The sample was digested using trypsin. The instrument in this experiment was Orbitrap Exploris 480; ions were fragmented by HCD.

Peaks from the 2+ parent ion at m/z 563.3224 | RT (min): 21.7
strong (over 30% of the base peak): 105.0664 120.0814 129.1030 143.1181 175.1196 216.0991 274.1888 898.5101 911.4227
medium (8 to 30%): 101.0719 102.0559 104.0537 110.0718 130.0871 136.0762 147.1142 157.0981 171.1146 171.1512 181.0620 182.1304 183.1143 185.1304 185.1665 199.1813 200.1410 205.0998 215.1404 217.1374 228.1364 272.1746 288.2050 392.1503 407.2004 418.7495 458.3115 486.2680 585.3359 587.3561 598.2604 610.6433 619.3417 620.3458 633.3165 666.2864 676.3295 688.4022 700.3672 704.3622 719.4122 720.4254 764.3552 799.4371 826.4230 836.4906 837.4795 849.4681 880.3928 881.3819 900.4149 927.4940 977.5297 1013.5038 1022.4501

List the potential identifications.
QVVVDVPDVR 99%

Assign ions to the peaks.
101.0719 a1
175.1196 y1
200.1410 a2
228.1364 b2
274.1888 y2
486.2680 y4
585.3359 y5
700.3672 y6
719.4122 b7-H2O
799.4371 y7
898.5101 y8

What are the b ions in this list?
b2.

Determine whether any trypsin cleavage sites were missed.
No site was missed.

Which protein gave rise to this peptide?
ATP-dependent zinc metalloprotease FtsH (ftsH, A0A8S0W6J9), residues 321 to 330.